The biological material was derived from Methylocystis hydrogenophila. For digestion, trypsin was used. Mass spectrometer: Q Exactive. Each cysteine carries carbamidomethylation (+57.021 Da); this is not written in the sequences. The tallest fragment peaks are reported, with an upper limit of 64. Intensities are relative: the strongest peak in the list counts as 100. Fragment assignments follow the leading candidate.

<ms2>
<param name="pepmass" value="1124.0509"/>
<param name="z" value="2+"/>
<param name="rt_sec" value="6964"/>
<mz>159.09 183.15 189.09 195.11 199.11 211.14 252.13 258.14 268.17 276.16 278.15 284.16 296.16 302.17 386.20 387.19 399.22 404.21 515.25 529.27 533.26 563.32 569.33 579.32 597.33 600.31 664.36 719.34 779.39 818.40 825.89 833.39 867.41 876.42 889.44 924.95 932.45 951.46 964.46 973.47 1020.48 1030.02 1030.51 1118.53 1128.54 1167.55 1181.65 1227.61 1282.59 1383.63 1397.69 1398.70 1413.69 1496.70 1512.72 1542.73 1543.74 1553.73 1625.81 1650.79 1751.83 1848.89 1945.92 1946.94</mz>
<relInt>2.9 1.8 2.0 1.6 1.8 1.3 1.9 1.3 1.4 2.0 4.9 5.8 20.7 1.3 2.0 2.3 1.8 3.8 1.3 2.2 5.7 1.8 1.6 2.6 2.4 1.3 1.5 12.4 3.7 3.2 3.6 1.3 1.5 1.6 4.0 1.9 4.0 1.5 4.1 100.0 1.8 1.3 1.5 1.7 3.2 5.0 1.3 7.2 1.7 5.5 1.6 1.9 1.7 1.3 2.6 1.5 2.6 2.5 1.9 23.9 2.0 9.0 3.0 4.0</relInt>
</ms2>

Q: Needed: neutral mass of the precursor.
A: Evaluating 2 × (m/z − 1.00728) gives 2246.087 Da.

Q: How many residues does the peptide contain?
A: Residue count: 20.

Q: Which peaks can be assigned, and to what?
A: y2 +EK (276.16), y3 +Q (404.21), y4 +E (533.26), y5 +W (719.34), y6 +V (818.40), y7 +A (889.44), y8 +M (1020.48), y9 +F (1167.55), y10 +D (1282.59), y11 +T (1383.63), y12 +I (1496.70), y13 +G (1553.73), y14 +P (1650.79), y14^2 (825.89), y15 +T (1751.83), y15^2 (876.42), y16 +P (1848.89), y16^2 (924.95), y17 +P (1945.92), y17^2 (973.47), y18^2 +L (1030.02), b2 +TS (189.09), b3 +L (302.17), b4 +P (399.22), b6 +PT (597.33), y2-H2O (258.14), y3-H2O (386.20), y3-NH3 (387.19), y4-H2O (515.25), y15-H2O^2 (867.41), y17-H2O^2 (964.46), b3-H2O (284.16), b6-H2O (579.32), a6 (569.33), LP-CO internal (183.15), PP internal (195.11), PT internal (199.11), LP internal (211.14), PGI internal (268.17), PPT-H2O internal (278.15), PPT internal (296.16), PPTPGI internal (563.32), W immonium (159.09)

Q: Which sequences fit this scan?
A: TSLPPTPGITDFMAVWEQEK
Match probability: 99%

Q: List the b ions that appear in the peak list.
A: b2, b3, b4 and b6.

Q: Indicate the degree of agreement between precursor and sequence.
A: The deviation from the calculated m/z of 1124.0537 is -2.5 ppm.